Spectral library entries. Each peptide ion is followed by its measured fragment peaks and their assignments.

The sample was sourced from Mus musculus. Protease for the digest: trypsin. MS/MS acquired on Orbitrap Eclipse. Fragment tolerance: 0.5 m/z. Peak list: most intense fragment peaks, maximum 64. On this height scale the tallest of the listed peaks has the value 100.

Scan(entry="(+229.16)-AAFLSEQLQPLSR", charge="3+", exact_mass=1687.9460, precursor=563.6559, mz_values=[1089.67,1058.63,1057.63,978.44,977.53,976.50,971.51,970.51,949.53,948.61,865.53,849.47,848.48,842.62,841.46,830.58,824.41,820.37,720.40,719.49,714.47,713.47,702.44,701.37,691.44,633.46,632.43,604.31,601.41,600.36,583.25,582.29,520.42,519.35,492.35,491.37,474.25,473.25,472.25,455.23,424.40,415.76,412.55,375.23,373.28,372.26,360.34,353.16,351.81,351.14,345.22,301.18,291.69,262.13,245.10,242.10,240.12,236.84,230.23,217.17,211.17,209.14,208.14,201.07], intensity_values=[4,5,4,5,18,24,4,6,4,9,7,12,26,11,18,6,11,5,12,31,20,33,18,28,4,22,59,7,20,40,17,11,29,96,7,11,7,36,100,14,7,10,6,7,7,35,5,5,13,9,7,15,6,11,7,10,12,8,7,11,6,4,4,4], label=["b(8)","","y(9)","","b(7) isotope","b(7)","y(8) isotope","y(8)","","","","b(6) isotope","b(6)","y(7) isotope","y(7)","","","","b(5) isotope","b(5)","","y(6)","","b(5)-H2O","a(5)","b(4) isotope","b(4)","","y(5) isotope","y(5)","y(5)-NH3","y(5)-H2O","b(3) isotope","b(3)","","a(3)","","y(4) isotope","y(4)","y(4)-NH3","","b(6)-H2O 2+","","y(3)","b(2) isotope","b(2)","","","","","","b(1)","","y(2)","y(2)-NH3","","","y(4) 2+","","","","","",""])
How sure: 99%